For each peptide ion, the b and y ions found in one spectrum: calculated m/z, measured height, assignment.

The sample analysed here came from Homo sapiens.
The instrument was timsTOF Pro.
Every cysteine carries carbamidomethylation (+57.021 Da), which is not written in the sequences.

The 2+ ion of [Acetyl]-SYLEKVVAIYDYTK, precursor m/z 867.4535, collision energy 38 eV
1328.710 100 <y11>, 293.113 84 <b2>,
406.197 70 <b3>, 689.314 70 <y5>,
663.335 69 <b5>, 802.398 58 <y6>,
411.224 51 <y3>, 526.251 50 <y4>,
873.435 41 <y7>, 762.403 19 <b6>,
535.240 10 <b4>, 1441.794 10 <y12>

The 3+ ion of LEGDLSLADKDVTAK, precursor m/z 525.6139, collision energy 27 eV
480.772 100 <y9++>, 533.293 98 <y5>,
580.830 93 <y11++>, 666.854 83 <y13++>,
418.266 73 <y4>, 319.198 71 <y3>,
524.288 67 <y10++>, 731.375 59 <y14++>,
847.452 55 <y8>, 300.155 46 <b3>,
415.182 42 <b4>, 776.415 41 <y7>,
1047.568 41 <y10>, 960.536 34 <y9>,
638.343 30 <y12++>, 661.388 30 <y6>,
615.298 13 <b6>

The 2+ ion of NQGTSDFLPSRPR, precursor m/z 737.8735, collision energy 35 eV
612.358 100 <y5>, 603.237 85 <b6>,
987.537 75 <y8>, 272.172 69 <y2>,
401.178 66 <b4>, 1232.638 42 <y11>,
1203.575 37 <b11>, 1175.617 36 <y10>,
725.442 34 <y6>, 872.510 15 <y7>

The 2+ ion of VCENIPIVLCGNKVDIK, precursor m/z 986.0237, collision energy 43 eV
616.276 100 <b5>, 503.192 63 <b4>,
925.481 48 <b8>, 474.292 43 <y4>,
375.224 41 <y3>, 933.482 41 <y8>,
1355.771 40 <y12>, 1046.566 16 <y9>,
826.413 11 <b7>, 713.329 8 <b6>,
1038.565 8 <b9>, 602.387 7 <y5>,
1145.635 7 <y10>

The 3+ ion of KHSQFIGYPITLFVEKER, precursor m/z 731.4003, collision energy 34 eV
561.299 100 <y4>, 511.287 95 <y8++>,
726.398 95 <y12++>, 920.520 92 <y7>,
964.020 92 <y16++>, 1134.652 80 <y9>,
616.356 61 <y10++>, 807.436 59 <y6>,
660.367 41 <y5>, 1171.626 36 <b10>,
1021.568 29 <y8>, 798.426 18 <b7>

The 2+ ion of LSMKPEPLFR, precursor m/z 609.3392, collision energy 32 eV
758.420 100 <y6>, 1104.587 32 <y9>,
686.354 32 <b6>, 532.324 31 <y4>,
886.515 29 <y7>, 661.367 28 <y5>,
460.259 24 <b4>, 557.312 6 <b5>

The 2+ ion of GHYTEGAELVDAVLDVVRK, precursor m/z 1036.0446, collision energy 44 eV
729.462 100 <y6>, 645.263 98 <b6>,
958.427 98 <b9>, 402.282 96 <y3>,
899.567 96 <y8>, 303.214 90 <y2>,
358.151 81 <b3>, 1014.594 81 <y9>,
1172.522 73 <b11>, 828.530 69 <y7>,
501.351 60 <y4>, 1226.747 60 <y11>,
588.241 56 <b5>, 1483.848 52 <y14>,
1612.891 52 <y15>, 1355.789 50 <y12>,
1057.495 44 <b10>, 1570.738 44 <b15>,
845.342 42 <b8>, 716.300 27 <b7>,
616.378 19 <y5>, 1342.627 19 <b13>

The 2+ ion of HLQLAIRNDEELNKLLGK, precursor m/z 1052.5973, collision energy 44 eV
558.397 100 <y5>, 672.440 77 <y6>,
676.414 68 <b6>, 430.302 61 <y4>,
1061.585 43 <b9>, 1272.679 43 <y11>,
1319.670 25 <b11>, 1043.609 16 <y9>,
1432.754 12 <b12>

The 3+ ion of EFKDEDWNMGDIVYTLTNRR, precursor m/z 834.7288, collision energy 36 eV
380.725 100 <y6++>, 625.846 81 <y10++>,
1049.487 79 <y17++>, 776.899 69 <y13++>,
568.333 63 <y9++>, 991.973 60 <y16++>,
927.452 54 <y15++>, 462.257 48 <y7++>,
445.263 46 <y3>, 764.310 46 <b6>,
1113.534 46 <y18++>, 598.240 40 <b9++>,
869.938 36 <y14++>, 520.240 35 <b4>,
649.283 22 <b5>, 654.357 11 <y11++>

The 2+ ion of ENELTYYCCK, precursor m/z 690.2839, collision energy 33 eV
630.237 100 <y4>, 894.348 96 <y6>,
793.301 84 <y5>, 467.174 71 <y3>,
373.135 56 <b3>, 1007.432 46 <y7>,
244.093 34 <b2>, 307.143 33 <y2>,
913.394 22 <b7>, 1136.475 21 <y8>,
587.267 17 <b5>, 1233.455 7 <b9>,
486.219 5 <b4>